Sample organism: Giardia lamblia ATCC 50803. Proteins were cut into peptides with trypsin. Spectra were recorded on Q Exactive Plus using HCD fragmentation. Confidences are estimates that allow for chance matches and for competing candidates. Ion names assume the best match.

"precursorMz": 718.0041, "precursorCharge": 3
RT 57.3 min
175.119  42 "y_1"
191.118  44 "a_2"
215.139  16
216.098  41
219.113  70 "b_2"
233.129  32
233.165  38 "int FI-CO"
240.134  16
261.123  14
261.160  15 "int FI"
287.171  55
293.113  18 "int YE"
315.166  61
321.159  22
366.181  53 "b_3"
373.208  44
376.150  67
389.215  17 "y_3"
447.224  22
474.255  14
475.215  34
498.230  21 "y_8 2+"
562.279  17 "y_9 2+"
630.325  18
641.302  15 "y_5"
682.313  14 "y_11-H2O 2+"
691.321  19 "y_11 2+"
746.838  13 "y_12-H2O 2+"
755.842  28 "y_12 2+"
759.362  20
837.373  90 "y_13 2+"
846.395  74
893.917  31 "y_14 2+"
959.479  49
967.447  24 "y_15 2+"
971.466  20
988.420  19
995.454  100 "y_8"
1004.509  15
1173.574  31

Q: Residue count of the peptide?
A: 17 residues long.

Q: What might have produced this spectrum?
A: FAFIYEEEKPQEHDVDR
How sure: firm, 99%
Other candidates: none in contention

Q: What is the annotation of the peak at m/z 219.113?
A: The peak at m/z 219.113 is the ion b_2, which here means the first 2 residues (FA), charge 1+.

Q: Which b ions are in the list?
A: b2 and b3.